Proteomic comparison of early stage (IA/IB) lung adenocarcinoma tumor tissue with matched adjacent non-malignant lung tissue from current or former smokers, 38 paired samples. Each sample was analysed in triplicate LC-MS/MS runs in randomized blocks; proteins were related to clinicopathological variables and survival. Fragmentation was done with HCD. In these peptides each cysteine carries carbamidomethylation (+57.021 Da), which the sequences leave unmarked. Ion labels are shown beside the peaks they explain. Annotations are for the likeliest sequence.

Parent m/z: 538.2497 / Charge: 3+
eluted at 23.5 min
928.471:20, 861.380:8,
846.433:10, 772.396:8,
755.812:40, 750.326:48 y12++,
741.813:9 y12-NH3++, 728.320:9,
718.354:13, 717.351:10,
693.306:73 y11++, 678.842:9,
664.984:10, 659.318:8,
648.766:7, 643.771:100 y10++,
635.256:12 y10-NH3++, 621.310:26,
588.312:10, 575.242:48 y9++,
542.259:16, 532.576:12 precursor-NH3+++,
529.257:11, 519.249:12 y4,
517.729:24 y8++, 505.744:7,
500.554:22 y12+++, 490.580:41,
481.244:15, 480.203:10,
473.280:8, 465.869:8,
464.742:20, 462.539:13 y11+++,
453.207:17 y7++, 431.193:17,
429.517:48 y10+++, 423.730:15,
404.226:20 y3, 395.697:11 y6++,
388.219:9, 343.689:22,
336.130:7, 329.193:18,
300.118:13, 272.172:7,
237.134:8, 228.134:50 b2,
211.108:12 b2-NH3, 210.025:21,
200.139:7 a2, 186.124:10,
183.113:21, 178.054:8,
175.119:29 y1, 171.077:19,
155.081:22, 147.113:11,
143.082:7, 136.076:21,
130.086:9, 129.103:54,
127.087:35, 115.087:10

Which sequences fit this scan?
1. LNVHDEDRDDQTR (confidence 0.99)